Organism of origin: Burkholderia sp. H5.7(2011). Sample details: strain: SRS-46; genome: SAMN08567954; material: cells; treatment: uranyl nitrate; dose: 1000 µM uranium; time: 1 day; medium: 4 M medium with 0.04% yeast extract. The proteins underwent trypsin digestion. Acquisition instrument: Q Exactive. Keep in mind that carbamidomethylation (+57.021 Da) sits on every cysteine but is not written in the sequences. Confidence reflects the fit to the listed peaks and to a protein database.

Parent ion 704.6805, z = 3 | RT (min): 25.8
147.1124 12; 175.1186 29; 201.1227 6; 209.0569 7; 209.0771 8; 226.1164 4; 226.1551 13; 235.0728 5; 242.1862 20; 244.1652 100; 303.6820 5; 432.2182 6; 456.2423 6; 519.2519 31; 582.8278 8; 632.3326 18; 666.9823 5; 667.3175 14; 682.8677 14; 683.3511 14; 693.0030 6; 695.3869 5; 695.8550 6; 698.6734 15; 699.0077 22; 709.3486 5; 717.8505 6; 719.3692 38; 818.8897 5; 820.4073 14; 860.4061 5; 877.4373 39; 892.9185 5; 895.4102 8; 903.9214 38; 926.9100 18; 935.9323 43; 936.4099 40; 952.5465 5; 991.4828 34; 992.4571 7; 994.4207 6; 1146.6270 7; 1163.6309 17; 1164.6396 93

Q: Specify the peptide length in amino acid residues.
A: 20 residues in total.

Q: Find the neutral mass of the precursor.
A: Subtract 1.00728 from the m/z and multiply the result by 3: 2111.020 Da.

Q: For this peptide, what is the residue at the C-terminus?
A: Arginine (R)

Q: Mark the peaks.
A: {"175.12": "y1", "201.12": "internal SL", "235.07": "internal SM(+15.99)", "242.19": "b2", "432.22": "y4", "519.25": "y5", "632.33": "y6", "666.98": "y19+++", "698.67": "p-H2O+++", "699.01": "p-NH3+++", "709.35": "y14-NH3++", "717.85": "y14++", "719.37": "y7", "818.89": "y16++", "820.41": "y8", "860.41": "b8-H2O", "877.44": "y9", "903.92": "y18-CH4SO++", "926.91": "y18-H2O++", "935.93": "y18++", "991.48": "y10"}

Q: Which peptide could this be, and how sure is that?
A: LKSM(+15.99)SDSLDKNGTSLSAADR 99%